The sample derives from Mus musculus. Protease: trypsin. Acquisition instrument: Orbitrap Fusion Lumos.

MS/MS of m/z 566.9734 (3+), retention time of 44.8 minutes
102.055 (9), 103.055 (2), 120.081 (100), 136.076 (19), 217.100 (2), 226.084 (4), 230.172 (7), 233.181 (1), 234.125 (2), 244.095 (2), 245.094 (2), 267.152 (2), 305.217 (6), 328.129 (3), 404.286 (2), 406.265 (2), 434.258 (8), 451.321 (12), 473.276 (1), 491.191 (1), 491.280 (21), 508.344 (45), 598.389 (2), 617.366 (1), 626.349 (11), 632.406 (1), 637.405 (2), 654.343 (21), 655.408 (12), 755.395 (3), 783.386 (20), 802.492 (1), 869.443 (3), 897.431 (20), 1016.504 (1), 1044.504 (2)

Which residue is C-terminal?
Lysine, K.

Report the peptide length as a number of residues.
Number of residues: 9.

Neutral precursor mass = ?
Using (m/z − 1.00728) × 3, the mass is 1697.898 Da.

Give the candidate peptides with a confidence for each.
[TMTpro]-EGYENFFGK[TMTpro] (prob. 99%)

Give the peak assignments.
  102.055 immonium E
  120.081 immonium F
  136.076 immonium Y
  226.084 internal EN-H2O
  244.095 internal EN
  305.217 tag ion
  406.265 a1
  434.258 b1
  451.321 y1
  491.280 b2
  508.344 y2
  626.349 a3
  637.405 y3-H2O
  654.343 b3
  655.408 y3
  755.395 a4
  783.386 b4
  897.431 b5
  1016.504 a6
  1044.504 b6

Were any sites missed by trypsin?
No.

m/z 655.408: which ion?
Peak m/z 655.408 -> y3: the last 3 residues (FGK), charge 1+.

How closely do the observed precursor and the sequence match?
The theoretical value, m/z 566.9709, yields a relative error of +4.3 ppm.

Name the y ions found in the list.
y1, y2 and y3.